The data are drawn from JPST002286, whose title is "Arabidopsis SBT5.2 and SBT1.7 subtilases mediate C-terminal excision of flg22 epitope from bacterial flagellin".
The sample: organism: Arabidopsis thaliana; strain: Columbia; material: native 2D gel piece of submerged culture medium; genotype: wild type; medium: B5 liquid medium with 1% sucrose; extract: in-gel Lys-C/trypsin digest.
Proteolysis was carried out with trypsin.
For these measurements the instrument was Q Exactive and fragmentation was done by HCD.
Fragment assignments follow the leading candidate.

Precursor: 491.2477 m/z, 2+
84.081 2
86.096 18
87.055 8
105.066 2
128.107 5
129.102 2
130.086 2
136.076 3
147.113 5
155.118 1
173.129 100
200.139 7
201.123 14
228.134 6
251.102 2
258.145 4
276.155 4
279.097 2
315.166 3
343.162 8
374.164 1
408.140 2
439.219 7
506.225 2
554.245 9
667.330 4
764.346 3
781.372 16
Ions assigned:
- y1 +K, 147.113
- y2 +E, 276.155
- y3 +Y, 439.219
- y4 +D, 554.245
- y5 +I, 667.330
- y6 +N, 781.372
- b2 +SI, 201.123
- b3 +N, 315.166
- y1-18, 129.102
- y1-17, 130.086
- y2-18, 258.145
- y6-17, 764.346
- a2, 173.129
- int(IN-28), 200.139
- int(IN), 228.134
- int(DY-28), 251.102
- int(DY), 279.097
- int(NID), 343.162
- int(DYE), 408.140
- int(NIDY), 506.225
- Imm-K-17, 84.081
- Imm-L/I, 86.096
- Imm-N, 87.055
- Imm-Y, 136.076
Hits:
  SINIDYEK [almost certain]
Modifications: none
Molecular formula: C43H68N10O16
Calculated mass: 980.4815 Da
Share of listed intensity explained: 96%
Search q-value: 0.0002
Observed mass: 980.481 Da